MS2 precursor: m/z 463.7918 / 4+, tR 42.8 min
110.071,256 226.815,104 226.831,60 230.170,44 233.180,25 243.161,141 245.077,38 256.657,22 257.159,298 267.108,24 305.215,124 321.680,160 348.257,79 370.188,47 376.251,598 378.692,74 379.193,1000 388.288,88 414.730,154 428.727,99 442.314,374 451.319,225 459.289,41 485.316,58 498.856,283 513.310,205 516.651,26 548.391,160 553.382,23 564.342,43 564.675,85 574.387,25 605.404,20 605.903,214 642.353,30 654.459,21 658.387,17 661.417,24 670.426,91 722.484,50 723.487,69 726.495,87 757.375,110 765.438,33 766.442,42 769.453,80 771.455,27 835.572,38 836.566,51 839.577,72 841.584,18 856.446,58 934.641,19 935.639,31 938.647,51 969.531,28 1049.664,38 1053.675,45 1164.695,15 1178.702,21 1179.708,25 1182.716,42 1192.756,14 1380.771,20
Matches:
1. (tmtpro)-AHEDVIK(tmtpro)K(tmtpro) [toss-up]
2. (tmtpro)-AHEDVLK(tmtpro)K(tmtpro) [toss-up]
Ion assignments (top candidate): 451.32 is y1, 442.31 is y2++, 498.86 is y3++, 548.39 is y4++, 605.90 is y5++, 670.43 is y6++, 376.25 is b1, 513.31 is b2, 257.16 is b2++, 642.35 is b3, 321.68 is b3++, 757.38 is b4, 379.19 is b4++, 856.45 is b5, 428.73 is b5++, 969.53 is b6, 661.42 is y6-H2O++, 370.19 is b4-H2O++, 348.26 is a1, 485.32 is a2, 459.29 is parent-H2O++++, 245.08 is int(ED), 267.11 is int(HE), 110.07 is immonium H, 305.22 is cleaved tag

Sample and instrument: This sample is of Bdellovibrio bacteriovorus HD100 origin. Conditions of this sample: strain: HD100 and K-12 MG1655; material: cell pellet; genotype: wild type; medium: Ca/HEPES buffer. The proteins had been digested by trypsin. Instrument used: Orbitrap Fusion Lumos.